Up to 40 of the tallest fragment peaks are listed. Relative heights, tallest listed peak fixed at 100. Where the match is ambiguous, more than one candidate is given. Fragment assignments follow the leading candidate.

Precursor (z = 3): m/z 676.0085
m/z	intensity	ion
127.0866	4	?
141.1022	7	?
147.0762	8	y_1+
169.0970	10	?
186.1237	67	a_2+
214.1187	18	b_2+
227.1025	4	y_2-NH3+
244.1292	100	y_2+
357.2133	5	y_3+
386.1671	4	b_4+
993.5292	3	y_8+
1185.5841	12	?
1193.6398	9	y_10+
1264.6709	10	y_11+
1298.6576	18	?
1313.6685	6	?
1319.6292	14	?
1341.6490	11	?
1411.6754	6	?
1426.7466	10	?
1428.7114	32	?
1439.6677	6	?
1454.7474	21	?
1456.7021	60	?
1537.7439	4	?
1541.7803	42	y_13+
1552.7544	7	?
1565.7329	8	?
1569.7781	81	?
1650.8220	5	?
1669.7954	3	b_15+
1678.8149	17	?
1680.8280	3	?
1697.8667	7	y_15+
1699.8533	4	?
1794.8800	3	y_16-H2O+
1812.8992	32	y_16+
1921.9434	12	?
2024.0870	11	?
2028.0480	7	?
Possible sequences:
  NVDGVNYASITRNQHIPQ (confidence 99%)
PTMs: none | Elemental formula: C86H136N28O29 | Monoisotopic mass: 2025.0028 Da | Intensity explained: 46% | Backbone bonds with an ion: 10 of 17 | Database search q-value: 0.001 | Protein's organism: Homo sapiens | Neutral mass: 2025.004 Da | Stretches of unproven order: N1-V2, N6-Y7, S9-I10, T11-H15

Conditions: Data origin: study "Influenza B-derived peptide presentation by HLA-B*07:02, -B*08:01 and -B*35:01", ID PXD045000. The origin of the sample is Homo sapiens. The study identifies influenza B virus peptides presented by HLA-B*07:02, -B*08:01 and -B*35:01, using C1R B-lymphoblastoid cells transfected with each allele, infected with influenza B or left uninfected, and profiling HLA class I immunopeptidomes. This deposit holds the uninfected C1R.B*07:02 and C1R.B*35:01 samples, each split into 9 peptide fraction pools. The sample: strain: C1R.B*07:02; material: B-lymphoblastoid cells; genotype: transfected with HLA-B*07:02; treatment: uninfected; extract: HLA class I peptides immunopurified with W6/32 antibody; fraction: pool 5. No protease step here; the peptides were measured undigested. The spectra were recorded on Q Exactive.